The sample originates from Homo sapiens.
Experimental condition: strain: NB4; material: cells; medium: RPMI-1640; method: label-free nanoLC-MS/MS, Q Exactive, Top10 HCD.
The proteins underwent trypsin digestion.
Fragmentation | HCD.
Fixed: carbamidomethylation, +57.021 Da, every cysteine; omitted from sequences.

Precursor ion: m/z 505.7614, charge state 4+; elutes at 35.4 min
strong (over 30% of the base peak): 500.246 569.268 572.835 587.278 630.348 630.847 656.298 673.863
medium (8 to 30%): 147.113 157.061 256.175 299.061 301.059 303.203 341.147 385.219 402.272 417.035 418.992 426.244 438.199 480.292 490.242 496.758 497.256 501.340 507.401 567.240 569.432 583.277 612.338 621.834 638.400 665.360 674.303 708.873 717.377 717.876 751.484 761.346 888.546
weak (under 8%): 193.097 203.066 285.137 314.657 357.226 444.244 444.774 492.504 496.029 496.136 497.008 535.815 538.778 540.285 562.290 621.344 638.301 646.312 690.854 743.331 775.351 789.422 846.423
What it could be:
#1 RVEDSSSN[+0.9840]GQAHIHVVGVK, probability 0.95
Molecular formula: C84H138N28O30
Precursor mass error: +1.5 ppm
Share of listed intensity explained: 69%
Bonds covered: 15 of 18
From protein: AT-rich interactive domain-containing protein 2 (ARID2, Q68CP9)
Protein positions: 582-600
Species: Homo sapiens
Neutral mass: 2019.016 Da
Order not shown by the fragments: R1-V2, G9-Q10, G17-V18
Interpreted peaks: y1 147.113, y3 303.203, y4 402.272, y5 501.340, y6 638.400, y7 751.484, y8 888.546, y8(2+) 444.774, y9(2+) 480.292, y11(2+) 572.835, y12(2+) 630.348, y13(2+) 673.863, y14(2+) 717.377, b2 256.175, b3 385.219, b4 500.246, b5 587.278, b7 761.346, y10-NH3(2+) 535.815, y12-NH3(2+) 621.834, y14-NH3(2+) 708.873, b5-H2O 569.268, b5-H2O(2+) 285.137, b6-H2O 656.298, b7-H2O 743.331, a3 357.226, int DS 203.066, y12(2+)+i 630.847, y14(2+)+i 717.876